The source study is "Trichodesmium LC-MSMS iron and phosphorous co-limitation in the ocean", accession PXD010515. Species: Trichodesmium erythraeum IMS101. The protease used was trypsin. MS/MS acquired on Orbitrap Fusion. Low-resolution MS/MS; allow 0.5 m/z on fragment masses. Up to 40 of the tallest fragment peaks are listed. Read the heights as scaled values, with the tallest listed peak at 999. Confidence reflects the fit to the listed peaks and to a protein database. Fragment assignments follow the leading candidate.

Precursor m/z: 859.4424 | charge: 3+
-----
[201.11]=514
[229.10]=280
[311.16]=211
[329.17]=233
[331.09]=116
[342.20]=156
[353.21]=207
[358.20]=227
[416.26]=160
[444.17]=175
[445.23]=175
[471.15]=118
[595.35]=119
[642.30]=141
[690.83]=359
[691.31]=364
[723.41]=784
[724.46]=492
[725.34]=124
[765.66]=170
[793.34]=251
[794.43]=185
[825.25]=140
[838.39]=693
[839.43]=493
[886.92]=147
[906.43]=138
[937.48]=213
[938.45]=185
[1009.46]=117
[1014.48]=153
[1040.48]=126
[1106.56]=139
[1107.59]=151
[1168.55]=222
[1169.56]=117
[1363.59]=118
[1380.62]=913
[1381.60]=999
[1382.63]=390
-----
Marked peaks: 416.26 = y3+; 723.41 = y6+; 838.39 = y7+; 937.48 = y8+; 1168.55 = y10+; 1380.62 = y12+; 691.31 = y12++; 229.10 = b2+; 342.20 = b3+; 471.15 = b4+; 1363.59 = y12-NH3+; 201.11 = a2+; 642.30 = b6+ or y11++; 1169.56 = y10+ M+1
Candidate peptides:
1. DLLENGILNTIPDC(+57.02)AVN(+0.98)GHLIQR (85%)
2. other (15%)
PTMs: carbamidomethylation on C14 and deamidation on N17; Theoretical neutral mass: 2575.3064 Da; Backbone bonds with an ion: 9 of 22; Order not fixed by the main ion series: D1-L2, N5-I11, P12-D13, C14-A15, G18-L20, I21-R23